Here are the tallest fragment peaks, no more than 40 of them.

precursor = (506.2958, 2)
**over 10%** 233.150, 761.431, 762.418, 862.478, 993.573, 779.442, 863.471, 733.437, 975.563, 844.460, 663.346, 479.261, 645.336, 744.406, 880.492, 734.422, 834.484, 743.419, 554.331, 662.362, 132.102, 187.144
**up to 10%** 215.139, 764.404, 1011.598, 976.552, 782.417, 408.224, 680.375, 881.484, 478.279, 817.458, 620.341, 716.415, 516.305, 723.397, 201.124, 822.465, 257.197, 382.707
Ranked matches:
* QPKAAPSVTL	90%
Mods: none
Elemental formula: C45H78N12O14
Monoisotopic mass: 1010.5760 Da
Precursor error: +1.0 ppm
Backbone bonds with an ion: 4 of 9
Precursor neutral mass: 1010.577 Da
Residues whose order the peaks leave open: Q1-A5, P6-S7
What each peak is: 132.102 y(1) | 201.124 int VT | 215.139 y(2)-H2O | 233.150 y(2) | 408.224 b(4)-NH3 | 478.279 b(5)-H2O | 479.261 b(5)-NH3 | 516.305 y(5) | 662.362 b(7)-H2O | 663.346 b(7)-NH3 | 680.375 b(7) | 761.431 b(8)-H2O | 762.418 b(8)-NH3 | 779.442 b(8) | 862.478 b(9)-H2O | 863.471 b(9)-NH3 | 880.492 b(9)

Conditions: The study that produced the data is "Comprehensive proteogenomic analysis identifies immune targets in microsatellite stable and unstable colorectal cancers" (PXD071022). The sample was taken from Homo sapiens. Protease digestion: not performed. Measured on Orbitrap Ascend.